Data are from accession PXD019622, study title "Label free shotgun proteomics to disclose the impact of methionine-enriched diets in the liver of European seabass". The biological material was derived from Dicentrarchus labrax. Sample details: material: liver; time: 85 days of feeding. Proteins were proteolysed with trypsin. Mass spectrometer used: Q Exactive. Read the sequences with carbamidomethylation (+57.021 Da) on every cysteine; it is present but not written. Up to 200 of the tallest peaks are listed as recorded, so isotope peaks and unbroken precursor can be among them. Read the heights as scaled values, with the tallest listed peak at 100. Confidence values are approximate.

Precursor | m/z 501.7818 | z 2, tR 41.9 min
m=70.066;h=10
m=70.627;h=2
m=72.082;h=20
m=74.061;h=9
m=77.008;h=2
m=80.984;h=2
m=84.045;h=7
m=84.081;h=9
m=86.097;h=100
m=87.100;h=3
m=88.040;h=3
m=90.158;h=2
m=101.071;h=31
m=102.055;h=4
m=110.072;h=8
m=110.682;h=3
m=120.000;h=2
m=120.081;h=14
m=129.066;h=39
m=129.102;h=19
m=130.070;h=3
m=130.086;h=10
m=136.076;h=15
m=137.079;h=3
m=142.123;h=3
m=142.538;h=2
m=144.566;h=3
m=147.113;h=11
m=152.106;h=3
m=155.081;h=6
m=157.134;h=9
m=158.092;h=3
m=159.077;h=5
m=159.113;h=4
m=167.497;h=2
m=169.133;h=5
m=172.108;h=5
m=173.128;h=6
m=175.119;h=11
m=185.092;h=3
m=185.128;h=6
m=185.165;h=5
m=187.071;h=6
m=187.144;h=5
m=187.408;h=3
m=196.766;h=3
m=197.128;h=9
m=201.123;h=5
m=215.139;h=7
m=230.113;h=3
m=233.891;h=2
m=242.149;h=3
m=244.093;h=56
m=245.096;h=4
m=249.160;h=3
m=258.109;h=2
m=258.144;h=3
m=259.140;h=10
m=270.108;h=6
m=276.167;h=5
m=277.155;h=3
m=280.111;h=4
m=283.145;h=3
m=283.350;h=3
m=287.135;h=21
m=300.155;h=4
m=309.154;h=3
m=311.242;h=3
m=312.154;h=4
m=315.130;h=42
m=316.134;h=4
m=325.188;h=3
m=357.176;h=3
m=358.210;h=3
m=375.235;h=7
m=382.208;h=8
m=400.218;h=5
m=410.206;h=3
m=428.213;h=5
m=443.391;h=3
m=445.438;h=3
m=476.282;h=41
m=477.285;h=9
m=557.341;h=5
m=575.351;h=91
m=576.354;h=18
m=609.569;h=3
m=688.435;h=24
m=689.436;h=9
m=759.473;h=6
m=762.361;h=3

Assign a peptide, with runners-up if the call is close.
GADAIVTVTR
Estimated confidence: 99%

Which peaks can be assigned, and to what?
[(72.08, "imm V"), (74.06, "imm T"), (86.10, "imm L/I"), (87.10, "imm L/I 13C"), (88.04, "imm D"), (101.07, "a2"), (129.07, "b2"), (130.07, "b2 13C"), (157.13, "internal AI-CO"), (158.09, "y1-NH3"), (159.08, "internal AD-CO"), (173.13, "internal VT-CO"), (175.12, "y1"), (185.13, "internal AI"), (187.07, "internal AD"), (201.12, "internal VT"), (244.09, "b3"), (245.10, "b3 13C"), (258.11, "internal ADA"), (259.14, "y2-NH3"), (276.17, "y2"), (287.14, "a4"), (300.16, "internal DAI"), (315.13, "b4"), (316.13, "b4 13C"), (358.21, "y3-NH3"), (375.24, "y3"), (400.22, "a5"), (410.21, "b5-H2O"), (428.21, "b5"), (476.28, "y4"), (477.29, "y4 13C"), (557.34, "y5-H2O"), (575.35, "y5"), (576.35, "y5 13C"), (688.44, "y6"), (689.44, "y6 13C"), (759.47, "y7")]

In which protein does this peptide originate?
Ketimine reductase mu-crystallin (A0A8C4FFE9), residues 223 to 232; it is shared, with other genes numbering 3.

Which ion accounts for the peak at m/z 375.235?
Assignment for m/z 375.235: y3, i.e. the last 3 residues (VTR), charge 1+.